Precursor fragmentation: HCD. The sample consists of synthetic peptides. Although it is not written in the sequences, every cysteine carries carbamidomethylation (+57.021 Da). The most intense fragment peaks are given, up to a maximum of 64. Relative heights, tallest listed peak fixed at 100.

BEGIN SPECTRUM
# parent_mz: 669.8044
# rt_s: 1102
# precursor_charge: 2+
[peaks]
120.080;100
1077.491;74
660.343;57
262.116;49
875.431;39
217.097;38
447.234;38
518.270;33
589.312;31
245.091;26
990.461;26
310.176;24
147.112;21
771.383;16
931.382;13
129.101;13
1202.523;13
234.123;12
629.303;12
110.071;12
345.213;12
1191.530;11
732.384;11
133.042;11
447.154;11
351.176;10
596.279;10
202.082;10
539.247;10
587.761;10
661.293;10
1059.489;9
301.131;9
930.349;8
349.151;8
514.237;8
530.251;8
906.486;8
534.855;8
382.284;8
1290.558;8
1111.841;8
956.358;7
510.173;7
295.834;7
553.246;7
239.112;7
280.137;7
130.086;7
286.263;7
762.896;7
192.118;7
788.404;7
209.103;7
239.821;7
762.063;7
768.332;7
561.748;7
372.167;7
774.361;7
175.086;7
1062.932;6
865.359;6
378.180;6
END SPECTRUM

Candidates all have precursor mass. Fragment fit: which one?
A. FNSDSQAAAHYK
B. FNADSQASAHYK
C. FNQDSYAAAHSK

A
Totals of matched b and y ions: 15 for A, 9 for B and 7 for C.

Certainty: almost certain, 99%
Marked peaks: 110.071 -> H immonium; 120.080 -> F immonium; 129.101 -> y1-H2O; 130.086 -> y1-NH3; 147.112 -> y1; 202.082 -> int. NS; 209.103 -> int. AH; 234.123 -> a2; 245.091 -> b2-NH3; 262.116 -> b2; 280.137 -> int. AAH; 310.176 -> y2; 349.151 -> b3; 351.176 -> int. AAAH; 372.167 -> int. AHY; 447.154 -> b4-NH3; 447.234 -> y3; 518.270 -> y4; 530.251 -> y10-H2O++; 539.247 -> y10++; 589.312 -> y5; 596.279 -> y11++; 660.343 -> y6; 661.293 -> p-NH3++; 771.383 -> y7-NH3; 788.404 -> y7; 875.431 -> y8; 990.461 -> y9; 1059.489 -> y10-H2O; 1077.491 -> y10; 1191.530 -> y11